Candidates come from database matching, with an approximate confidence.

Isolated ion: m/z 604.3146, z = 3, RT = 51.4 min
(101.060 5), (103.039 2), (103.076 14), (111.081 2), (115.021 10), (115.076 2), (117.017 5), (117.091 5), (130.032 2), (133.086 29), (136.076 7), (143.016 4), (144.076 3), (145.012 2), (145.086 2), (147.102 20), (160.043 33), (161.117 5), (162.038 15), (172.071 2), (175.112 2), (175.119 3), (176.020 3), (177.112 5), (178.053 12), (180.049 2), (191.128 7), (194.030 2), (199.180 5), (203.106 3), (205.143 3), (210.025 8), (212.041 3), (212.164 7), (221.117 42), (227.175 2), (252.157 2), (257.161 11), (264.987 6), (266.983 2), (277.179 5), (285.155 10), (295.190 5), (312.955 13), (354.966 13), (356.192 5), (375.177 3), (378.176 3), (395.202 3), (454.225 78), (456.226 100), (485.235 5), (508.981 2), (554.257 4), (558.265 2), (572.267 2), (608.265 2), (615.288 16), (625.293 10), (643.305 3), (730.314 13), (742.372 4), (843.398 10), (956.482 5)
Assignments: y1+ +R at 175.119; y3+ +YG at 395.202; y4+ +Y at 558.265; y5+ +G at 615.288; y6+ +D at 730.314; y7+ +L at 843.398; y8+ +L at 956.482; b1+ +(cam)-N at 172.071; b2+ +L at 285.155; b3+ +A at 356.192; b4+ +E at 485.235; b5+ +S at 572.267; b6+ +A at 643.305; b7+ +V at 742.372; y3-NH3+ at 378.176; b5-H2O+ at 554.257; b6-H2O+ at 625.293; a1+ at 144.076; a2+ at 257.161; Imm-Y at 136.076
Possible sequences:
- (cam)-NLAESAVLLLDGYYGR [very likely, 90%]
Modifications: carbamidomethylation on the N-terminus
Molecular formula: C81H127N21O26
Calculated monoisotopic mass: 1809.9261 Da
Bonds covered: 14 of 15

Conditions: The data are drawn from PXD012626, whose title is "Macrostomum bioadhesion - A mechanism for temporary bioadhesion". organism=Macrostomum lignano. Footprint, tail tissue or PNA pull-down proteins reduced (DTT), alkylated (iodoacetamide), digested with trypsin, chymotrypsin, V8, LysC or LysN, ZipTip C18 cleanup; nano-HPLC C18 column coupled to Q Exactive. Sample conditions: strain: DV1; material: adhesive footprints. For digestion, trypsin was used. Spectra from Q Exactive, fragmentation method HCD.